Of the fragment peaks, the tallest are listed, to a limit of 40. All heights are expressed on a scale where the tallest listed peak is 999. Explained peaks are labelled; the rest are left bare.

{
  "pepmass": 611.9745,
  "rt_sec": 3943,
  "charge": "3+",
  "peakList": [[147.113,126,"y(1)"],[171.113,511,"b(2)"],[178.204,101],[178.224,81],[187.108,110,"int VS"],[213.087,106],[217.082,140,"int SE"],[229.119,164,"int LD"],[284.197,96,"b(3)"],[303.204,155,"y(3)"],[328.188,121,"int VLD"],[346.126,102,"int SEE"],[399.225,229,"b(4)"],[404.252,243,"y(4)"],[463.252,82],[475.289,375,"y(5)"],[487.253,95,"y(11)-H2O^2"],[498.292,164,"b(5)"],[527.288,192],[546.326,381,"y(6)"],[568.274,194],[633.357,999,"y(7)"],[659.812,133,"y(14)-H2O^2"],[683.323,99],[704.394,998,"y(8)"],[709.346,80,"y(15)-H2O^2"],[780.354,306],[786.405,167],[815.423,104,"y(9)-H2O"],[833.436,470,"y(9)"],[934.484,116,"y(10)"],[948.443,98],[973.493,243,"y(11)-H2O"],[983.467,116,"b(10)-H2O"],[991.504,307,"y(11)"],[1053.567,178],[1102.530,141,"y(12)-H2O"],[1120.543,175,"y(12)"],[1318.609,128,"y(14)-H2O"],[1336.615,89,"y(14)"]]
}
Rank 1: AVLDVSEEGTEASAATGVK (0.99)
Monoisotopic mass: 1832.9004 Da
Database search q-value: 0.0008
Observed mass: 1832.902 Da

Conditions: Taxonomy: Macaca mulatta. The sample: material: depleted plasma; health: cortical injury of primary motor cortex; time: 14 days after injury (before second infusion). Proteolysis was carried out with trypsin. For these measurements the instrument was Orbitrap Fusion Lumos and fragmentation was done by HCD.